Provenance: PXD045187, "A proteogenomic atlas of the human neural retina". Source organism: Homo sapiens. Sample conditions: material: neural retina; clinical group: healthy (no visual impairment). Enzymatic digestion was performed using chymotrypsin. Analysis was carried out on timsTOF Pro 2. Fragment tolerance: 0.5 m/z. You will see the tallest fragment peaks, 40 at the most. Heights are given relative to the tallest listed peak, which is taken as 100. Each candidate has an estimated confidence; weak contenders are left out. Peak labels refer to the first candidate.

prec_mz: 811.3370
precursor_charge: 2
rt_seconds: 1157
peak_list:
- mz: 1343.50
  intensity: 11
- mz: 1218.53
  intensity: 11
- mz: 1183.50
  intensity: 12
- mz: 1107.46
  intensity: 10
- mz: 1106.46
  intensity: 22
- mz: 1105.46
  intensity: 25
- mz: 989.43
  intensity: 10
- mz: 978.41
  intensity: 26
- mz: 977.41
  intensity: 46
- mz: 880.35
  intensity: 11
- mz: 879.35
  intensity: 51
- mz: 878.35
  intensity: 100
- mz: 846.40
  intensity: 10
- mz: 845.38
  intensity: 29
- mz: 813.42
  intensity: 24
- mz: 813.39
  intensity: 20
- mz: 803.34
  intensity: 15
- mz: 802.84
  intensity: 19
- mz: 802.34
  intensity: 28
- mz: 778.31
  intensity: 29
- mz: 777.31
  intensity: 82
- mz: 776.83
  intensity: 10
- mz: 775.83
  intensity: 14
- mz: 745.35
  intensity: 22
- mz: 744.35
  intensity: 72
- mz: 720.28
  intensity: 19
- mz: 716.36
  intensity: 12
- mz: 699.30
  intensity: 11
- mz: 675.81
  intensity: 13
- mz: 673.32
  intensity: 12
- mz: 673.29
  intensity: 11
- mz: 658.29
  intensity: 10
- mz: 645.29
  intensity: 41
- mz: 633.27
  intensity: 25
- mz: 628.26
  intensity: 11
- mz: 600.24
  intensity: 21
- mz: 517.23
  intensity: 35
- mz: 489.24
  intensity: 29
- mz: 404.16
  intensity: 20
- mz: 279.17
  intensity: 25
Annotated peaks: 279.17 [y2 +PY] | 633.27 [y5 +GHC(+57.02)] | 720.28 [y6 +S] | 777.31 [y7 +G] | 878.35 [y8 +T] | 977.41 [y9 +V] | 1105.46 [y10 +Q] | 1218.53 [y11 +L] | 775.83 [y14^2 +C(+57.02)GD] | 404.16 [b4] | 517.23 [b5 +L] | 645.29 [b6 +Q] | 744.35 [b7 +V] | 845.38 [b8 +T] | 989.43 [b10 +GS] | 1183.50 [b12 +GH] | 1343.50 [b13 +C(+57.02)] | 658.29 [y12-H2O^2] | 628.26 [b6-NH3] | 716.36 [a7] | 489.24 [a5 or y9^2] | 802.34 [precursor-H2O^2] | 745.35 [b7 iso1] | 778.31 [y7 iso1] | 846.40 [b8 iso1] | 879.35 [y8 iso1] | 978.41 [y9 iso1] | 1106.46 [y10 iso1]
Possible peptides:
1. AC(+57.02)GDLQVTGSGHC(+57.02)PY (secure, 99%)
Modified residues: carbamidomethylation on C2 and carbamidomethylation on C13
Calculated mass: 1620.6661 Da
Precursor error: -4.1 ppm
From protein: Dihydropyrimidinase-related protein 1 (CRMP1, Q14194)
Position in protein: 322-336
Protein's organism: Homo sapiens